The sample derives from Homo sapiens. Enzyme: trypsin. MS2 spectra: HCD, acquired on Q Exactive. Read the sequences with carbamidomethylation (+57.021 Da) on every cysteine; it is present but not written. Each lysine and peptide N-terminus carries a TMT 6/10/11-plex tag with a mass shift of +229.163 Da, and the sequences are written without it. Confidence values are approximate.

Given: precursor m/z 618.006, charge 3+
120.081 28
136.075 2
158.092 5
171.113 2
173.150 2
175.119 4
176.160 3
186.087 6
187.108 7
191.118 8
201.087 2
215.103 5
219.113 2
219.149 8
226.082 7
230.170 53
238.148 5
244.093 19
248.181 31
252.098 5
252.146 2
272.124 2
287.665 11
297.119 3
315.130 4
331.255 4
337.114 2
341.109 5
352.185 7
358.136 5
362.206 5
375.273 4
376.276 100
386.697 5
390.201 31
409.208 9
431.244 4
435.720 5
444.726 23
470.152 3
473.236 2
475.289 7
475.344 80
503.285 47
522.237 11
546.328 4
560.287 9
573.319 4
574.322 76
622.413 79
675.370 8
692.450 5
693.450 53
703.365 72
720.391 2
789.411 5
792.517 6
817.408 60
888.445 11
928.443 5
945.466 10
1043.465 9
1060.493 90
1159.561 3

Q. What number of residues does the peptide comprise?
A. It has 13 residues.

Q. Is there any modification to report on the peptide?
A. No.

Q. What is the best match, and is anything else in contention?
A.
1. CLAENAGDVAFVK: 99%

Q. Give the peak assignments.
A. 120.081 [imm(F)]; 158.092 [int(NA-CO)]; 171.113 [int(VA)]; 186.087 [int(NA)]; 187.108 [int(DV-CO)]; 191.118 [int(AF-CO)]; 201.087 [int(AE)]; 215.103 [int(DV)]; 219.113 [int(AF)]; 226.082 [int(EN-H2O)]; 230.170 [tag ion]; 244.093 [int(EN)]; 272.124 [int(GDV)]; 297.119 [int(AEN-H2O)]; 315.130 [int(AEN)]; 358.136 [int(NAGD)]; 362.206 [a1]; 376.276 [y1]; 390.201 [b1]; 475.289 [a2]; 475.344 [y2]; 503.285 [b2]; 546.328 [a3]; 574.322 [b3]; 622.413 [y3]; 675.370 [y11^2]; 693.450 [y4]; 703.365 [b4]; 789.411 [a5]; 792.517 [y5]; 817.408 [b5]; 888.445 [b6]; 928.443 [b7-NH3]; 945.466 [b7]; 1043.465 [b8-NH3]; 1060.493 [b8]; 1159.561 [b9]

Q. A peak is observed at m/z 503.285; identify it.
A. What appears at m/z 503.285 is b2, namely the first 2 residues (CL), charge 1+.

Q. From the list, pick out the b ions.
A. b1, b2, b3, b4, b5, b6, b7, b8 and b9.

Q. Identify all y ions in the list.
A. y1, y2, y3, y4, y5 and y11.